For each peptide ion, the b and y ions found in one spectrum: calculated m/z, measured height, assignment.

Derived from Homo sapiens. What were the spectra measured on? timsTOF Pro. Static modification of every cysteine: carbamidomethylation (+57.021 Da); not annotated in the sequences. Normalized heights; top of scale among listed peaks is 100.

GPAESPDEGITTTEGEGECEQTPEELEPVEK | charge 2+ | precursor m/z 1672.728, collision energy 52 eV
472.2766  74 <y4>
601.3192  87 <y5>
654.2729  65 <b7>
714.4033  70 <y6>
783.3156  17 <b8>
840.3370  33 <b9>
953.4211  17 <b10>
1069.5411  14 <y9>
1170.5889  100 <y10>

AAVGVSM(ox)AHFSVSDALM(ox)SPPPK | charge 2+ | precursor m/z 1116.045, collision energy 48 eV
341.2183  100 <y3>
438.2711  69 <y4>
485.2718  31 <b6>
525.3031  78 <y5>
632.3073  88 <b7>
703.3444  28 <b8>
840.4033  55 <b9>
856.4597  38 <y8>
971.4866  51 <y9>
987.4717  34 <b10>
1391.6875  51 <y13>
1528.7465  14 <y14>

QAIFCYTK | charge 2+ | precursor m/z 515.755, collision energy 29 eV
248.1605  64 <y2>
411.2238  62 <y3>
571.2545  36 <y4>
718.3229  100 <y5>
831.4069  39 <y6>
884.3971  48 <b7>
902.4440  41 <y7>

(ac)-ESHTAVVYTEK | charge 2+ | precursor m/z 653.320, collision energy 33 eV
259.0925  20 <b2>
276.1554  58 <y2>
377.2031  60 <y3>
396.1514  37 <b3>
497.1991  56 <b4>
540.2664  100 <y4>
568.2361  17 <b5>
639.3348  18 <y5>
667.3046  80 <b6>
738.4033  24 <y6>
766.3730  36 <b7>
809.4404  80 <y7>
910.4880  38 <y8>
929.4363  7 <b8>
1030.4840  50 <b9>
1047.5470  17 <y9>
1159.5266  34 <b10>

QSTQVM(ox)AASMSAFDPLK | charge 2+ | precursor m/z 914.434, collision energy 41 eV
317.1456  20 <b3>
357.2496  100 <y3>
445.2041  43 <b4>
472.2766  46 <y4>
544.2726  65 <b5>
619.3450  45 <y5>
690.3821  33 <y6>
691.3080  19 <b6>
762.3451  36 <b7>
777.4141  28 <y7>
833.3822  16 <b8>
908.4546  40 <y8>
920.4142  46 <b9>
995.4866  84 <y9>
1066.5238  39 <y10>
1137.5609  36 <y11>
1284.5963  36 <y12>

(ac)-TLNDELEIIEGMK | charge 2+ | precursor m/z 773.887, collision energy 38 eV
257.1496  46 <b2>
278.1533  14 <y2>
335.1747  18 <y3>
371.1925  33 <b3>
464.2173  30 <y4>
486.2195  28 <b4>
577.3014  37 <y5>
615.2620  50 <b5>
690.3855  28 <y6>
728.3461  16 <b6>
819.4280  100 <y7>
857.3887  13 <b7>
932.5121  41 <y8>
970.4728  23 <b8>
1061.5547  13 <y9>
1176.5817  15 <y10>
1290.6246  26 <y11>
1403.7086  51 <y12>

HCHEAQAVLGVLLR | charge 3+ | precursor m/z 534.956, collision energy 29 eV
218.0815  16 <b3(2+)>
282.6028  12 <b4(2+)>
288.2030  12 <y2>
298.0968  9 <b2>
318.1214  14 <b5(2+)>
382.1507  26 <b6(2+)>
401.2871  21 <y3>
417.6692  16 <b7(2+)>
435.1558  12 <b3>
467.2034  19 <b8(2+)>
500.3555  16 <y4>
523.7454  8 <b9(2+)>
557.3770  100 <y5>
564.1984  15 <b4>
635.2355  15 <b5>
658.3324  12 <b12(2+)>
670.4610  45 <y6>
733.4008  12 <y13(2+)>
763.2940  13 <b6>
769.5294  20 <y7>
834.3312  11 <b7>
840.5665  13 <y8>
933.3995  12 <b8>
968.6251  5 <y9>

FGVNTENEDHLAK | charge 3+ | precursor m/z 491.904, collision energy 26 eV
304.1656  57 <b3>
331.2340  29 <y3>
468.2929  72 <y4>
519.2562  35 <b5>
528.7515  48 <y9(2+)>
583.3198  38 <y5>
585.7729  100 <y10(2+)>
663.8179  52 <y12(2+)>
712.3624  13 <y6>
826.4053  56 <y7>
955.4479  60 <y8>

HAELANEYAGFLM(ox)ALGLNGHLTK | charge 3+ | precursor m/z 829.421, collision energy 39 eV
248.1605  56 <y2>
338.1459  31 <b3>
361.2445  73 <y3>
383.1799  29 <b7(2+)>
451.2299  67 <b4>
464.7116  59 <b8(2+)>
476.7823  80 <y9(2+)>
498.3035  17 <y4>
500.2302  56 <b9(2+)>
512.3009  47 <y10(2+)>
522.2671  63 <b5>
528.7409  79 <b10(2+)>
555.3250  19 <y5>
585.8186  100 <y11(2+)>
602.2751  54 <b11(2+)>
636.3100  22 <b6>
658.8171  37 <b12(2+)>
669.3679  50 <y6>
715.8948  65 <y13(2+)>
732.3348  43 <b13(2+)>
744.4056  65 <y14(2+)>
765.3526  46 <b7>
767.8534  39 <b14(2+)>
782.4519  56 <y7>
824.3954  46 <b15(2+)>
839.4734  100 <y8>
861.4558  45 <y16(2+)>
928.4159  35 <b8>
952.5574  20 <y9>
999.4531  19 <b9>
1023.5945  51 <y10>
1056.4745  51 <b10>
1063.5099  38 <b20(2+)>
1170.5757  19 <b22(2+)>
1170.6300  39 <y11>
1203.5430  20 <b11>
1283.7140  9 <y12>
1316.6270  19 <b12>

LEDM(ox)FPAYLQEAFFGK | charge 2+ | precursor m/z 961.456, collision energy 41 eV
204.1343  30 <y2>
351.2027  42 <y3>
358.1609  62 <b3>
498.2711  26 <y4>
505.1963  62 <b4>
569.3082  46 <y5>
652.2647  95 <b5>
698.3508  98 <y6>
749.3174  49 <b6>
826.4094  50 <y7>
983.4179  51 <b8>
1096.5020  43 <b9>
1102.5568  43 <y9>
1173.5939  50 <y10>
1270.6466  100 <y11>
1417.7151  32 <y12>
1424.6403  57 <b12>

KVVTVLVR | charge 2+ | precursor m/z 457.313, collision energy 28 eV
228.1707  15 <b2>
274.1874  7 <y2>
327.2391  14 <b3>
387.2714  17 <y3>
428.2867  15 <b4>
486.3398  27 <y4>
587.3875  59 <y5>
686.4559  100 <y6>
739.5076  11 <b7>
785.5244  31 <y7>

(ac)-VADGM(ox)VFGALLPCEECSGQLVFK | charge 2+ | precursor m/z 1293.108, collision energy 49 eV
294.1812  32 <y2>
385.1718  25 <b4>
393.2496  43 <y3>
506.3337  29 <y4>
532.2072  100 <b5>
631.2756  50 <b6>
634.3923  7 <y5>
691.4138  32 <y6>
778.3440  57 <b7>
778.4457  6 <y7>
835.3655  47 <b8>
906.4026  45 <b9>
938.4764  23 <y8>
1019.4866  51 <b10>
1067.5190  35 <y9>
1132.5707  42 <b11>
1196.5616  7 <y10>
1356.5923  19 <y11>
1453.6450  22 <y12>
1566.7291  26 <y13>

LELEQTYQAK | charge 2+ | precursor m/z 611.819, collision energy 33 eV
218.1499  28 <y2>
243.1339  51 <b2>
346.2085  21 <y3>
356.2180  19 <b3>
485.2606  33 <b4>
509.2718  26 <y4>
610.3195  100 <y5>
613.3192  30 <b5>
714.3668  9 <b6>
738.3781  45 <y6>
867.4207  88 <y7>
980.5048  32 <y8>
1005.4888  4 <b8>
1109.5474  29 <y9>